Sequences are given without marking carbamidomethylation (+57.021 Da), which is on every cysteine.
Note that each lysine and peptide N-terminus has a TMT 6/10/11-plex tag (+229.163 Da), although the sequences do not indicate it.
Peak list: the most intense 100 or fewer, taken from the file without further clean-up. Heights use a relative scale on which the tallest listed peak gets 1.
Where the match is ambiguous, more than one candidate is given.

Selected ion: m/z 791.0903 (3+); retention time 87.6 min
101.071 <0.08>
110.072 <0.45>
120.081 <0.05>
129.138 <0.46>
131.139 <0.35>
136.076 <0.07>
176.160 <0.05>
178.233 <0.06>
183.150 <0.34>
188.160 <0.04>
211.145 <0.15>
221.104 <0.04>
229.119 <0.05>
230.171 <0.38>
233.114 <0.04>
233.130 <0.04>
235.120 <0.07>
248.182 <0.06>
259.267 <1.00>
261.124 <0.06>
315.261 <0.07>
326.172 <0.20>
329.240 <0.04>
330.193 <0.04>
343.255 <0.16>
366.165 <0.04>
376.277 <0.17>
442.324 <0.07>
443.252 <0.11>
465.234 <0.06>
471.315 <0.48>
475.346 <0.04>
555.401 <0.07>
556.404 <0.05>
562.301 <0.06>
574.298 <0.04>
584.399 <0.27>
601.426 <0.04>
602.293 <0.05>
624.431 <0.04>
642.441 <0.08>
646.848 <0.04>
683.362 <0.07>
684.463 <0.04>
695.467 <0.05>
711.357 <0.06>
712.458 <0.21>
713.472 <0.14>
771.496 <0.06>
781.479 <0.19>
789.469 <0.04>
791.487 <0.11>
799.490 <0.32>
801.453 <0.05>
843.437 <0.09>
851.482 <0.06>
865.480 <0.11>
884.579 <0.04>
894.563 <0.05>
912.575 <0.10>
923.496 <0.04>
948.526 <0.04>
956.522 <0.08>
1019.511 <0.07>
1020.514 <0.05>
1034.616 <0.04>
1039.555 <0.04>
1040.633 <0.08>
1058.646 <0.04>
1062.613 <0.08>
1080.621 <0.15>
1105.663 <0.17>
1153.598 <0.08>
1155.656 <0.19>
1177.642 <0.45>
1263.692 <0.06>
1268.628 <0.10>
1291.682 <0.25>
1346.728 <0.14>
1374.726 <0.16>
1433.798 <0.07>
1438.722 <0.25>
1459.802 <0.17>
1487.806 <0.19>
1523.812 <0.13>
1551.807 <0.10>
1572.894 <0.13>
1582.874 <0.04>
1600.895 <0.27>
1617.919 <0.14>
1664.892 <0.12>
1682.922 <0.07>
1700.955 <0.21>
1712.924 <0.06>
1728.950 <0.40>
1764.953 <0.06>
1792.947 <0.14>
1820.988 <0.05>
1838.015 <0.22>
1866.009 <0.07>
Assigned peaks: [(465.23, "y4"), (602.29, "y5"), (843.44, "y7"), (956.52, "y8"), (343.26, "b1"), (471.32, "b2"), (584.40, "b3"), (712.46, "b4"), (799.49, "b5"), (912.58, "b6"), (1040.63, "b7"), (1039.56, "y9-64"), (1153.60, "y10-64"), (781.48, "b5-18"), (894.56, "b6-18"), (315.26, "a1"), (684.46, "a4"), (771.50, "a5"), (884.58, "a6"), (101.07, "immonium Q"), (110.07, "immonium H"), (230.17, "intact tag"), (129.14, "tag reporter"), (131.14, "tag reporter")]
Potential peptides:
  LQLQSLQNNM[+15.9949]ILQHPLDV, carrying a sodium ion in place of a proton (+21.982 Da) at an undetermined site [90%]
From protein: Uncharacterized protein YtzC (ytzC, O32073)
Taxon: Bacillus subtilis
Measured neutral mass: 2370.249 Da

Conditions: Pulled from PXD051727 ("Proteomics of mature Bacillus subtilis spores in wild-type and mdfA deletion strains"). organism=Bacillus subtilis PY79. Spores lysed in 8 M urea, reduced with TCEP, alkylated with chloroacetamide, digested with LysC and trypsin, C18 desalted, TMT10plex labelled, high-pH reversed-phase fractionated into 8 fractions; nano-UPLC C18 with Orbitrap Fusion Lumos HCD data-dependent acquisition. Sample conditions: strain: PY79; material: mature spores; extract: high pH reversed-phase peptide fraction; fraction: 4. The peptides come from proteins digested with trypsin.